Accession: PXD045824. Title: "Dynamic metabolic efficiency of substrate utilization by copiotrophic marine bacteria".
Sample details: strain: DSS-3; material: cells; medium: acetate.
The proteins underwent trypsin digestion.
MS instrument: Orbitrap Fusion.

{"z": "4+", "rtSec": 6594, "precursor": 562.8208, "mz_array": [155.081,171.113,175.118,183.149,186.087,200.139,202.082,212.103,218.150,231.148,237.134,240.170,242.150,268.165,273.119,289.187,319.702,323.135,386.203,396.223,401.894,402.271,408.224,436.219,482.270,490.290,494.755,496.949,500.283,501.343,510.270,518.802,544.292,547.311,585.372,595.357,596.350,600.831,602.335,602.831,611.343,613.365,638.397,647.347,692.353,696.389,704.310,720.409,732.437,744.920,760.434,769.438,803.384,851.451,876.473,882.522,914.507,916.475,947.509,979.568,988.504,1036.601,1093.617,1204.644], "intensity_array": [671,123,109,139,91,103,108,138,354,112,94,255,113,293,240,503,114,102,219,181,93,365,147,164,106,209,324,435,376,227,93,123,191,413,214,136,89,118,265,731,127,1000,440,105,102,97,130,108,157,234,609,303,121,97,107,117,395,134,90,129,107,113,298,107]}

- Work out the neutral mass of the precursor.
  (m/z − 1.00728) × 4 = 2247.254 Da.

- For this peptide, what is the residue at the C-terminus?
  The residue is lysine (K).

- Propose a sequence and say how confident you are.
  KVNSAIFPGIQGGPLMHVIAAK (confidence 99%)

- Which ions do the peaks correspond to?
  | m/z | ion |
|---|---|
| 155.081 | internal-PG |
| 171.113 | internal-GI |
| 186.087 | internal-QG |
| 200.139 | y2-H2O |
| 202.082 | internal-NS |
| 212.103 | internal-GGP |
| 218.150 | y2 |
| 237.134 | internal-HV |
| 242.150 | internal-IQ |
| 268.165 | internal-PGI |
| 273.119 | internal-NSA |
| 289.187 | y3 |
| 319.702 | y6 2+ |
| 386.203 | internal-NSAI |
| 396.223 | internal-PGIQ |
| 402.271 | y4 |
| 482.270 | b5-H2O |
| 490.290 | y9 2+ |
| 496.949 | y15 3+ |
| 500.283 | b5 |
| 501.343 | y5 |
| 510.270 | internal-PGIQGG |
| 518.802 | y10 2+ |
| 547.311 | y11 2+ |
| 585.372 | a6 |
| 595.357 | b6-H2O |
| 602.831 | y12-NH3 2+ |
| 611.343 | y12 2+ |
| 613.365 | b6 |
| 638.397 | y6 |
| 696.389 | y14 2+ |
| 732.437 | a7 |
| 744.920 | y15 2+ |
| 760.434 | b7 |
| 769.438 | y7 |
| 882.522 | y8 |
| 914.507 | b9 |
| 979.568 | y9 |
| 1036.601 | y10 |
| 1093.617 | y11 |
| 1204.644 | y12-NH3 |